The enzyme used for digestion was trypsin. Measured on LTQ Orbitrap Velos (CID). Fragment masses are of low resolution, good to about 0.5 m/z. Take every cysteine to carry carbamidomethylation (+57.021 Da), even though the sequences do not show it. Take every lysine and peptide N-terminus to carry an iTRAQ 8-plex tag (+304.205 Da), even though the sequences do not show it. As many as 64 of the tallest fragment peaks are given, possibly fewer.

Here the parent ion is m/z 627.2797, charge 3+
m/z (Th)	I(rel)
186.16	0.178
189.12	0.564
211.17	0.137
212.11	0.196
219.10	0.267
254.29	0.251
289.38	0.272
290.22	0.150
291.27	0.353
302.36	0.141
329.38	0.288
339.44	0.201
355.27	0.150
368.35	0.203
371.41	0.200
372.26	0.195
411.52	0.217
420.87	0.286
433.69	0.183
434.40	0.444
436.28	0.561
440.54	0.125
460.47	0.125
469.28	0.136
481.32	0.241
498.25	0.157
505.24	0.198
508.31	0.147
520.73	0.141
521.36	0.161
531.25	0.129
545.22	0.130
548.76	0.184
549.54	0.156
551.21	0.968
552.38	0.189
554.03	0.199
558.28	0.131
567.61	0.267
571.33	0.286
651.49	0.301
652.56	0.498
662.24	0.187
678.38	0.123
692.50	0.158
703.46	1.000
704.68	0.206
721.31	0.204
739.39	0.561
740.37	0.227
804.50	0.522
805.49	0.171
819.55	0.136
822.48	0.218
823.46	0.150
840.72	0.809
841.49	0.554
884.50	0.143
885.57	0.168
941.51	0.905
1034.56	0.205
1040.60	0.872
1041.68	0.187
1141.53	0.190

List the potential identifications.
EDGYDGVTSTDNM[+15.9949]R (prob. 99%)

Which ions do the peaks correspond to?
| m/z | ion |
|---|---|
| 436.28 | y3 |
| 551.21 | y4 |
| 652.56 | y5 |
| 739.39 | y6 |
| 420.87 | y7^2 |
| 434.40 | b1 |
| 884.50 | b5 |
| 941.51 | b6 |
| 1040.60 | b7 |
| 1141.53 | b8 |
| 571.33 | b8^2 |
| 822.48 | y7-H2O |
| 552.38 | y4+i |
| 740.37 | y6+i |
| 1041.68 | b7+i |

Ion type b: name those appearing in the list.
b1, b5, b6, b7 and b8.

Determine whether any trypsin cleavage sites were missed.
It has none.

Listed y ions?
y3, y4, y5, y6 and y7.

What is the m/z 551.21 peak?
Peak at m/z 551.21, assigned y4: the last 4 residues (DNMR), charge 1+.